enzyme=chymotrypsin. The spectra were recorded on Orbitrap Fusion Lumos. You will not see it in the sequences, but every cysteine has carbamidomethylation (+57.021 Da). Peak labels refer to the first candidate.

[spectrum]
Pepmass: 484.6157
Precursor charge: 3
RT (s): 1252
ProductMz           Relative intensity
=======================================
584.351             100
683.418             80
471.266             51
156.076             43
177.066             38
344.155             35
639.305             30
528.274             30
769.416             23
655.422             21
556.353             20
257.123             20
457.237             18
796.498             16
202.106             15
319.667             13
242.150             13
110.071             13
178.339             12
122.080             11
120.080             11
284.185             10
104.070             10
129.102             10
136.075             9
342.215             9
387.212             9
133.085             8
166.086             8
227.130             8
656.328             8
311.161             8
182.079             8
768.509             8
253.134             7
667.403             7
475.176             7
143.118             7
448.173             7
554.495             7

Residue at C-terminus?
Histidine, written H.

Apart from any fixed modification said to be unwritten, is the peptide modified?
No reportable modification.

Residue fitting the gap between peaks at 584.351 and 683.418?
The residue matching the gap of 99.067 is valine (V), residue mass 99.068.

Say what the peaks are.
[(156.076, "y1"), (257.123, "y2"), (344.155, "y3"), (457.237, "y4"), (528.274, "y5"), (656.328, "y6"), (769.416, "y7"), (471.266, "b4"), (584.351, "b5"), (683.418, "b6"), (342.215, "b6++"), (796.498, "b7"), (639.305, "y6-NH3"), (319.667, "y6-H2O++"), (120.080, "b2-NH3++"), (227.130, "b4-H2O++"), (556.353, "a5"), (655.422, "a6"), (768.509, "a7"), (242.150, "int. QL"), (110.071, "imm(H)")]

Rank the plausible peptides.
* RVSQLVLQAISTH - 99%

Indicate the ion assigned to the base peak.
The ion at m/z 584.351 is b5, corresponding to the first 5 residues (RVSQL), charge 1+.

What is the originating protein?
Testis-specific H1 histone (H1-7, Q75WM6), residues 59 to 71.